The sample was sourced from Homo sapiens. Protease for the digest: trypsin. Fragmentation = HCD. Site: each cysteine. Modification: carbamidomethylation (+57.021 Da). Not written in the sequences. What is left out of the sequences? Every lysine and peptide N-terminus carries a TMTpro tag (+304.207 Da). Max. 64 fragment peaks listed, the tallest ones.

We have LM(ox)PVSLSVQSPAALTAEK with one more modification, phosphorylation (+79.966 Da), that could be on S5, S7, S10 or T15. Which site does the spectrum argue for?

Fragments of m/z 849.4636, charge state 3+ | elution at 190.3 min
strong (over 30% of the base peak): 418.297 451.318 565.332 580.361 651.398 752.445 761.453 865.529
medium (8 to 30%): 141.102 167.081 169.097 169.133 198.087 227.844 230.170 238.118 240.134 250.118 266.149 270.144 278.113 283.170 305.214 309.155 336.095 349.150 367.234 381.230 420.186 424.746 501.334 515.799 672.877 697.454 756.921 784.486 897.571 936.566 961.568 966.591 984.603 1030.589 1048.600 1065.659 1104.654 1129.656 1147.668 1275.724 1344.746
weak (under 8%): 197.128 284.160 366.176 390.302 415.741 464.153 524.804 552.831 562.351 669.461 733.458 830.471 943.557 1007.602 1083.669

So it is S10: LM(ox)PVSLSVQS(ph)PAALTAEK. Ion(s) b7 at 1048.600, b8 at 1147.668 and b9 at 1275.724: match for S10, no match for S7. Checked against b6 at 961.568, b7 at 1048.600 and b8 at 1147.668: S10 fits, no fit for S5. Localization to S10 is in line with y4 at 752.445, y5 at 865.529 and y6 at 936.566; localization to T15 is not.

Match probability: 0.99
Ions assigned:
- 141.102: int(PA-CO)
- 169.097: int(PA)
- 169.133: int(PV-CO)
- 197.128: int(PV)
- 240.134: int(PAA)
- 266.149: int(PVS-H2O)
- 284.160: int(PVS)
- 305.214: cleaved tag
- 336.095: int(S(ph)PA)
- 390.302: a1
- 418.297: b1
- 451.318: y1
- 464.153: int(QS(ph)PA)
- 501.334: b2-CH4SO
- 552.831: y8(2+)
- 562.351: y2-H2O
- 565.332: b2
- 580.361: y2
- 651.398: y3
- 697.454: b4-CH4SO
- 733.458: a4
- 752.445: y4
- 761.453: b4
- 784.486: b5-CH4SO
- 830.471: b5-H2O
- 865.529: y5
- 897.571: b6-CH4SO
- 936.566: y6
- 943.557: b6-H2O
- 961.568: b6
- 984.603: b7-CH4SO
- 1007.602: y7
- 1030.589: b7-H2O
- 1048.600: b7
- 1083.669: b8-CH4SO
- 1104.654: y8
- 1129.656: b8-H2O
- 1147.668: b8
- 1275.724: b9
- 1344.746: b10-H3PO4